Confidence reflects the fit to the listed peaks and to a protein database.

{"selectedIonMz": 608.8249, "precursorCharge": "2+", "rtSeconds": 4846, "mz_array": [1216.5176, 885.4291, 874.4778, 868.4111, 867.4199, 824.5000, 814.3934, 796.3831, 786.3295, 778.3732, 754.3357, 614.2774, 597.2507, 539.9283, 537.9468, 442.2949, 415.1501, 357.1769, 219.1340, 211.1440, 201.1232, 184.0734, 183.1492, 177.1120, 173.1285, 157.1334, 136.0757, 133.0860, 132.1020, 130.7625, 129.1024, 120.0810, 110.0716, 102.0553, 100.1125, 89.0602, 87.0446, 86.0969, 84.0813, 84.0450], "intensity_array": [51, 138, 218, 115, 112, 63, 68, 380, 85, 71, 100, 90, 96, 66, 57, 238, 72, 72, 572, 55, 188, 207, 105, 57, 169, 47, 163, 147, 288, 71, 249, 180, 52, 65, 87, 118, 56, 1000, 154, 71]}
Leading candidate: QELNELSAISL - 0.99
Mods: none | Molecular formula: C52H89N13O20 | Explained intensity: 53% | Bonds covered: 5 of 10 | Species: Homo sapiens | Stretches of unproven order: Q1-E5, L6-S7
Identified fragments: 84.0450 = immonium E-H2O, 86.0969 = immonium L/I, 102.0553 = immonium E, 132.1020 = y1+, 201.1232 = y2-H2O+, 219.1340 = y2+, 357.1769 = int(ELN), 597.2507 = b5-NH3+, 614.2774 = b5+, 796.3831 = b7-H2O+, 814.3934 = b7+, 867.4199 = b8-H2O+, 868.4111 = b8-NH3+, 885.4291 = b8+

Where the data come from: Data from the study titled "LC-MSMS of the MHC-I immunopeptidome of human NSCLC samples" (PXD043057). This sample is of Homo sapiens origin. Conditions of this sample: material: lung tumor tissue; clinical group: non-small cell lung carcinoma; extract: MHC class I immunoprecipitation (W6/32), eluted peptides. Enzyme field: none; sample not digested. Mass spectrometer: orbitrap.